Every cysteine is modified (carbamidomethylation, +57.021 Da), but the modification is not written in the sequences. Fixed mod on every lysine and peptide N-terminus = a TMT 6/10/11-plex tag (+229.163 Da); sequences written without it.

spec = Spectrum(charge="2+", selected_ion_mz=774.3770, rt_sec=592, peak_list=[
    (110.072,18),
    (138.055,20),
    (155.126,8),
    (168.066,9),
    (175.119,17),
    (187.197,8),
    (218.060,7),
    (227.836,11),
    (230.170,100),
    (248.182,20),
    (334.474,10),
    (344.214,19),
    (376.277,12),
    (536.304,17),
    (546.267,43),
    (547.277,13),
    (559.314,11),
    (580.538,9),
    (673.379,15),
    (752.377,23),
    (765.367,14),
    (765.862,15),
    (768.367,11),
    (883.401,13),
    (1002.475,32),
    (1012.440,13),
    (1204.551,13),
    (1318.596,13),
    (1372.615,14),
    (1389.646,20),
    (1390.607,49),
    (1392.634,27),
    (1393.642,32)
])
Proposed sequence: NSDSYSECK (99%)
Elemental formula: C58[13C]8H104N14[15N]2O24S; Theoretical neutral mass: 1546.7339 Da; Precursor error: +3.6 ppm; Cleavages seen: 6 of 8; Organism: Homo sapiens
Ion assignments:
230.170,whole tag
546.267,b3
1002.475,y6
752.377,y4
344.214,b1
536.304,y2
765.862,parent-NH3²⁺
765.367,parent-H2O²⁺
883.401,b6
1012.440,b7
1204.551,y8
376.277,y1

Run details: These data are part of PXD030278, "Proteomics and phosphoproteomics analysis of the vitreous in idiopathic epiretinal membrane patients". This one is from Homo sapiens. Enzymatic digestion was performed using trypsin. The peptide ions were fragmented by HCD; the mass spectrometer was Orbitrap Exploris 480.